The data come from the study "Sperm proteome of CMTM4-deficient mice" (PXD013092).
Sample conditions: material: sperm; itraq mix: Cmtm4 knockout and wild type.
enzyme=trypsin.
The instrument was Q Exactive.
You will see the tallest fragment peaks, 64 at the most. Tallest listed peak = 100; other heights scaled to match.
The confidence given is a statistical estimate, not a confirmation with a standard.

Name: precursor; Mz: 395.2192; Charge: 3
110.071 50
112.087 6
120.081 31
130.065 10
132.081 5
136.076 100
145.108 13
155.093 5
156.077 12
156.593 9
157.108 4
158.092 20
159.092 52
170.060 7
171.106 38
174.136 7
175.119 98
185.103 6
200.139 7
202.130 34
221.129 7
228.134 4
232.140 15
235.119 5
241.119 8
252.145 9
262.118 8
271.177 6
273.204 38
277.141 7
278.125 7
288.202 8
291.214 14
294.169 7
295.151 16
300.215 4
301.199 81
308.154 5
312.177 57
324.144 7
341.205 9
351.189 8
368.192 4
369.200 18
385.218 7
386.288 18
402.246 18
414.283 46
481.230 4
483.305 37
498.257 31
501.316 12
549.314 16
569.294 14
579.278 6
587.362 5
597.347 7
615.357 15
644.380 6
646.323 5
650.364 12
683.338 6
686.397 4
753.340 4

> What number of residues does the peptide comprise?
A total of 9 residues.

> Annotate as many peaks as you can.
y1+ (175.119), y2+ (312.177), y2++ (156.593), y3+ (498.257), y4+ (569.294), y5+ (683.338), b1+ (202.130), b2+ (301.199), b3+ (414.283), b4+ (501.316), b5+ (615.357), b6+ (686.397), y1-H2O+ (157.108), y1-NH3+ (158.092), y2-H2O+ (294.169), y2-NH3+ (295.151), y3-NH3+ (481.230), y3-NH3++ (241.119), y6-NH3+ (753.340), b4-H2O+ (483.305), b5-H2O+ (597.347), a1+ (174.136), a2+ (273.204), a3+ (386.288), a5+ (587.362), internal WH (324.144), imm H (110.071), imm R-NH3 (112.087), imm W (159.092), tag ion (145.108)

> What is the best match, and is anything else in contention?
(itraq4)-GVLSNAWHR - 0.99

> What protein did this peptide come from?
Sulfite oxidase, mitochondrial (Suox, Q8R086), residues 531 to 539.

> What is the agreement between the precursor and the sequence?
Against the calculated m/z of 395.2199, the error is -1.9 ppm.

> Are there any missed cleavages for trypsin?
It has none.

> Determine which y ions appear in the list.
y1, y2, y3, y4 and y5.